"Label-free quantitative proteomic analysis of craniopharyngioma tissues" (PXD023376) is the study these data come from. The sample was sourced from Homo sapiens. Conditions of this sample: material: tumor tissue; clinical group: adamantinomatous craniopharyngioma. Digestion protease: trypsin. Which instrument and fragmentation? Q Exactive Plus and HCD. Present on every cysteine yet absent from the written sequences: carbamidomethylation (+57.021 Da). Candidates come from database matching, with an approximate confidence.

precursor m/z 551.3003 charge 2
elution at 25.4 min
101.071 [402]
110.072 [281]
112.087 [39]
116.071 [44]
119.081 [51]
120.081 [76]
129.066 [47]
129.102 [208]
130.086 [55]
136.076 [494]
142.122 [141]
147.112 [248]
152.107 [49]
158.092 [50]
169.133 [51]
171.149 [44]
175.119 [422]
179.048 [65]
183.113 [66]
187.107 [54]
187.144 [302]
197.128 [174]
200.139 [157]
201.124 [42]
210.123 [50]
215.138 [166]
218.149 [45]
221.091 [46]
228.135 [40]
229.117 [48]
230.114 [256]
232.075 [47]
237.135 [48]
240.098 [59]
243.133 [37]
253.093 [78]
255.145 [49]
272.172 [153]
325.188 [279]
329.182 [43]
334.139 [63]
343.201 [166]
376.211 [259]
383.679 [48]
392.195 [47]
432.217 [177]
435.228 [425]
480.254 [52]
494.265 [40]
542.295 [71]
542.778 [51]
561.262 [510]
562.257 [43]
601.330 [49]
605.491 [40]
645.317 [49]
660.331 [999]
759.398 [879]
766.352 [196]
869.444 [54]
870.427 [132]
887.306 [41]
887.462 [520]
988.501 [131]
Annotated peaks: y1 +R = 175.119, y3 +QE = 432.217, y4 +E = 561.262, y5 +V = 660.331, y6 +V = 759.398, y7 +Q = 887.462, y8 +T = 988.501, b2 +LT = 215.138, b3 +Q = 343.201, y1-NH3 = 158.092, y7-H2O = 869.444, y7-NH3 = 870.427, y7-H2O++ = 435.228, b2-H2O = 197.128, b3-H2O = 325.188, a2 = 187.144, parent-H2O++ = 542.295, parent-NH3++ = 542.778, internal QV-CO = 200.139, internal VE-CO = 201.124, internal QV = 228.135, internal VE = 229.117, internal TQ = 230.114, internal TQV = 329.182, immonium Q = 101.071, immonium R-NH3 = 112.087
Candidate: LTQVVEQER
Confidence: 0.99
Modified residues: none | Theoretical neutral mass: 1100.5826 Da | Error: +3.1 ppm | Cleavages seen: 7 of 8 | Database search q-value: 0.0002 | Protein match: Soluble scavenger receptor cysteine-rich domain-containing protein SSC5D (SSC5D, A1L4H1) | Protein positions: 1507-1515 | Taxon: Homo sapiens